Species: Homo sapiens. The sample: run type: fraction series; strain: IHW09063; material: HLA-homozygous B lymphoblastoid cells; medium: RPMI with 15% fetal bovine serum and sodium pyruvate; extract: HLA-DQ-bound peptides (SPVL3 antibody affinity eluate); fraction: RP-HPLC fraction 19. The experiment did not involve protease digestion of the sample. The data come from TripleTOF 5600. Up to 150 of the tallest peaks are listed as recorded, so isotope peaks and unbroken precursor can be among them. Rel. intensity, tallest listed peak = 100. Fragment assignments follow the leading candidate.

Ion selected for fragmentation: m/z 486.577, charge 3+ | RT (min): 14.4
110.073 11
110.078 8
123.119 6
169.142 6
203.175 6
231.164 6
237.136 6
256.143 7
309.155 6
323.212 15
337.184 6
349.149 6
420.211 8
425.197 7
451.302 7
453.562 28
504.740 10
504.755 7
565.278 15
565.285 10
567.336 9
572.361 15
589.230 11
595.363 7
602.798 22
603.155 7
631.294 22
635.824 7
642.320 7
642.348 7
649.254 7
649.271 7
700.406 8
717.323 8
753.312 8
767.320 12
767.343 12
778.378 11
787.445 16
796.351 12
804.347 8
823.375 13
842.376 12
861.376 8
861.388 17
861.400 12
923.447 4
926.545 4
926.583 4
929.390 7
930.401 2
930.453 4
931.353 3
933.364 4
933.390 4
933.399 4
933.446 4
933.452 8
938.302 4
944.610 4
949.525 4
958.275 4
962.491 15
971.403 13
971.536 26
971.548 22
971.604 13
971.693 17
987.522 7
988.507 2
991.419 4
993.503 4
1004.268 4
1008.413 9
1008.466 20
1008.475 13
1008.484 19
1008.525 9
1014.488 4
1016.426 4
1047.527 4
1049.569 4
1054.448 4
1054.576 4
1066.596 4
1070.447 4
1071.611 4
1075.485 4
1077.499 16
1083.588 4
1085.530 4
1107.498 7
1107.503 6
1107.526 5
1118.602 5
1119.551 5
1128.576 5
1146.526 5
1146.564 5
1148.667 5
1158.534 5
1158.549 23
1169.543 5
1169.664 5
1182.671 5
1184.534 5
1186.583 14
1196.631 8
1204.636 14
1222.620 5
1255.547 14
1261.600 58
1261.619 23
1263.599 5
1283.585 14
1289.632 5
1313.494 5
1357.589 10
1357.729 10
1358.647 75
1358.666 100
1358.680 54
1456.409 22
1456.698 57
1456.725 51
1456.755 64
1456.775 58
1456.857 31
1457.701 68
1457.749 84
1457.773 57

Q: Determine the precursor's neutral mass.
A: Neutral mass = 3 × (m/z − 1.00728) = 1456.709 Da.

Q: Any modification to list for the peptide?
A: Nope.

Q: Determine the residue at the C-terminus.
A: G = glycine.

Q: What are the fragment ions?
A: 589.23 -> y5, 717.32 -> y6, 804.35 -> y7, 861.39 -> y8, 1008.47 -> y9, 504.74 -> y9²⁺, 1107.53 -> y10, 602.80 -> y11²⁺, 1261.60 -> y12, 631.29 -> y12²⁺, 1358.65 -> y13, 453.56 -> y13³⁺, 991.42 -> y9-NH3, 1186.58 -> y11-H2O, 110.07 -> immonium H

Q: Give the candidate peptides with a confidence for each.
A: VPGPVFGSKDNFHG (0.99)